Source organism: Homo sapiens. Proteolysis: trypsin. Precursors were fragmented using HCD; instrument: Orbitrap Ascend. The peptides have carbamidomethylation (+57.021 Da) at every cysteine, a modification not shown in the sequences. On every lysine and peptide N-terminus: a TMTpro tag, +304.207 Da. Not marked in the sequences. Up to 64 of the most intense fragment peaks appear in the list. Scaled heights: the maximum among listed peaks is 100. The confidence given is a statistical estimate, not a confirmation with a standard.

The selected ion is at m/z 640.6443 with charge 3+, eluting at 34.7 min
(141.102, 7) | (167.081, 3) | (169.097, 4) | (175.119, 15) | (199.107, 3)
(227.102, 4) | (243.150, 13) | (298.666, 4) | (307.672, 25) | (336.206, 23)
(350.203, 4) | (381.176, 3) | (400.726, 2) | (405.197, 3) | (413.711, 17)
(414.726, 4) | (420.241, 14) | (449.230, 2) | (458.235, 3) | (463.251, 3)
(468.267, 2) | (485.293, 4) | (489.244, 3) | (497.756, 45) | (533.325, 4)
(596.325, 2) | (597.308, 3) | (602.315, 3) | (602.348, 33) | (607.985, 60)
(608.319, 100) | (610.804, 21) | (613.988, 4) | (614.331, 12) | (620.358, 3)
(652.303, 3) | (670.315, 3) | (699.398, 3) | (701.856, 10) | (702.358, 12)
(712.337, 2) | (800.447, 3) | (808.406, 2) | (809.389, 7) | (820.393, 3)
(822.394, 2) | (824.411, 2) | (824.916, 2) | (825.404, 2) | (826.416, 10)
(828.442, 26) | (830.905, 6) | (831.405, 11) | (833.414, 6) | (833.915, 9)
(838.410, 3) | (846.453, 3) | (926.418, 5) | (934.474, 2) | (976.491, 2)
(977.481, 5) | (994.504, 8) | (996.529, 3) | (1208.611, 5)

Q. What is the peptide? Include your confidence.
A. DLS(ph)PEPAPDEGPRR 99%

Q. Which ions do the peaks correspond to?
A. internal PA-CO 141.102; internal PA 169.097; y1 175.119; internal PE-CO 199.107; internal PE 227.102; y4 2+ 243.150; y5-H2O 2+ 298.666; y5 2+ 307.672; internal PAPD 381.176; y7-NH3 2+ 405.197; y7 2+ 413.711; b1 420.241; y8 2+ 449.230; y4-NH3 468.267; y4 485.293; y9-NH3 2+ 489.244; y9 2+ 497.756; b2 533.325; y5-H2O 596.325; y5-NH3 597.308; b3-H3PO4 602.348; precursor-H3PO4 3+ 607.985; precursor-H3PO4 3+ M+1 608.319; y11 2+ 610.804; y5 614.331; internal PDEGPR 652.303; b4-H3PO4 699.398; y13-H3PO4 2+ 701.856; y13-H3PO4 2+ M+1 702.358; y6-NH3 712.337; y7-H2O 808.406; y7-NH3 809.389; b13-H3PO4 2+ 824.411; b13-H3PO4 2+ M+1 824.916; y7 826.416; b5-H3PO4 828.442; b5 926.418; y9-H2O 976.491; y9-NH3 977.481; y9 994.504; b7-H3PO4 996.529; b9-H3PO4 1208.611

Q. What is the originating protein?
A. Bromo adjacent homology domain-containing 1 protein (BAHD1, Q8TBE0), residues 182 to 195.

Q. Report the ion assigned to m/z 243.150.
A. m/z 243.150 is identified as y4 2+, representing the last 4 residues (GPRR), charge 2+.

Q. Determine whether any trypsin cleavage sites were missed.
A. 1, C-terminal to R13.